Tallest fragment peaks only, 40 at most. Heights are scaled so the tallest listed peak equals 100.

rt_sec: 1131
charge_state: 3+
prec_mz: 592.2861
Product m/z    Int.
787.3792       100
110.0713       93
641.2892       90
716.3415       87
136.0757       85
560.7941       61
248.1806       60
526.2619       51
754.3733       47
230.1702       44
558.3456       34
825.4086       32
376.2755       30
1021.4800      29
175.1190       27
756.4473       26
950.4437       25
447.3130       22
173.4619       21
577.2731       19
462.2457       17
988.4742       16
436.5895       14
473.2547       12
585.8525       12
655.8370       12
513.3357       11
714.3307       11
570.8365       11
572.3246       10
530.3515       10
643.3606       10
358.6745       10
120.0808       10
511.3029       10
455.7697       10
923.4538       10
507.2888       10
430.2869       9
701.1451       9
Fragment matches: 787.3792 -> b5, 641.2892 -> y5, 716.3415 -> b4, 136.0757 -> immonium Y, 526.2619 -> y4, 754.3733 -> y6, 230.1702 -> cleaved tag, 825.4086 -> y7, 1021.4800 -> b7, 175.1190 -> y1, 950.4437 -> b6, 988.4742 -> y8, 473.2547 -> b2
Candidates, best first:
#1 [+229.1629]-NEQDAYAIN[+0.9840]SYTR (99%)
Elemental formula: C73[13C]4H116N19[15N]O28
Calculated monoisotopic mass: 1773.8372 Da
Backbone bonds with an ion: 8 of 12
Protein match: Acetyl-CoA acetyltransferase, mitochondrial (ACAT1, P24752)
Observed mass: 1773.836 Da
Stretches of unproven order: N1-E2, Q3-D4, S10-T12

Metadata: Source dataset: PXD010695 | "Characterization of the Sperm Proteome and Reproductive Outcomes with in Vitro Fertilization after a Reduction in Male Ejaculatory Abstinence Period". The biological material was derived from Homo sapiens. Sample details: material: sperm from semen; clinical group: normal. The protease here was trypsin. The fragmentation method was HCD, and the measurements were made on Orbitrap Fusion.